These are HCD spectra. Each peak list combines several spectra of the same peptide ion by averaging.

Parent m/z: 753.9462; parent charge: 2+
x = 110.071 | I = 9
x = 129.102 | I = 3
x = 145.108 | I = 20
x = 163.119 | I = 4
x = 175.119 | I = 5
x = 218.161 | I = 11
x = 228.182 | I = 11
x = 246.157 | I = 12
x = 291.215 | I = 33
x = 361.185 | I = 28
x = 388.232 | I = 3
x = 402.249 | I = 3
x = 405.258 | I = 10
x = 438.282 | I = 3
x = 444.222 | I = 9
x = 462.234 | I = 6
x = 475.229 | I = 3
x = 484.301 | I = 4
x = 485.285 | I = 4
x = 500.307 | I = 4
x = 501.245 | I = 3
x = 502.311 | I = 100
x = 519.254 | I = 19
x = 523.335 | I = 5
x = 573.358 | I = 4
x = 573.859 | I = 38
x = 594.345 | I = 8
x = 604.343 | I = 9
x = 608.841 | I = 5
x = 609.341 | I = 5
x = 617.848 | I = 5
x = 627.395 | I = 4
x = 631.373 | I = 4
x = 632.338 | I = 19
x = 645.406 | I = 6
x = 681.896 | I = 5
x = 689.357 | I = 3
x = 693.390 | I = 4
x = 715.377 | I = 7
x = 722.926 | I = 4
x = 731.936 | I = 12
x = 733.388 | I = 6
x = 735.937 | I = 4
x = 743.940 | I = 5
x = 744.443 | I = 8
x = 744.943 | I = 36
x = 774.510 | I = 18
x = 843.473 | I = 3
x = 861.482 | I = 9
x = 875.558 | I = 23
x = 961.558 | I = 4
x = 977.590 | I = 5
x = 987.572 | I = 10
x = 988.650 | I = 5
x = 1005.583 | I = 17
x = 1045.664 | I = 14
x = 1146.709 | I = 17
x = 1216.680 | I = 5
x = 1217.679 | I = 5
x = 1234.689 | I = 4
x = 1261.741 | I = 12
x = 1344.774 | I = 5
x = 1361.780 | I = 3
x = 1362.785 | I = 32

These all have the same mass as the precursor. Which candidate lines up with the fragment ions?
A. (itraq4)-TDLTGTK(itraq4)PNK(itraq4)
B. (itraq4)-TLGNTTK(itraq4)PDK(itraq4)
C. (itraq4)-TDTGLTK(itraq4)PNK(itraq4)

C, i.e. (itraq4)-TDTGLTK(itraq4)PNK(itraq4). b and y ion matches: 17 for A, 7 for B and 22 for C.

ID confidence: confident
Assigned peaks: 145.108 is intact tag | 218.161 is a1 | 246.157 is b1 | 291.215 is y1 | 361.185 is b2 | 388.232 is y2-NH3 | 405.258 is y2 | 438.282 is y5(2+) | 444.222 is b3-H2O | 462.234 is b3 | 484.301 is y3-H2O | 485.285 is y3-NH3 | 501.245 is b4-H2O | 502.311 is y3 | 519.254 is b4 | 523.335 is y7(2+) | 573.859 is y8(2+) | 604.343 is a5 | 608.841 is b9(2+) | 609.341 is b9(2+) M+1 | 631.373 is y9(2+) | 632.338 is b5 | 715.377 is b6-H2O | 733.388 is b6 | 744.943 is prec-H2O(2+) | 774.510 is y4 | 875.558 is y5 | 977.590 is a7 | 987.572 is b7-H2O | 988.650 is y6 | 1005.583 is b7 | 1045.664 is y7 | 1146.709 is y8 | 1216.680 is b9 | 1217.679 is b9 M+1 | 1261.741 is y9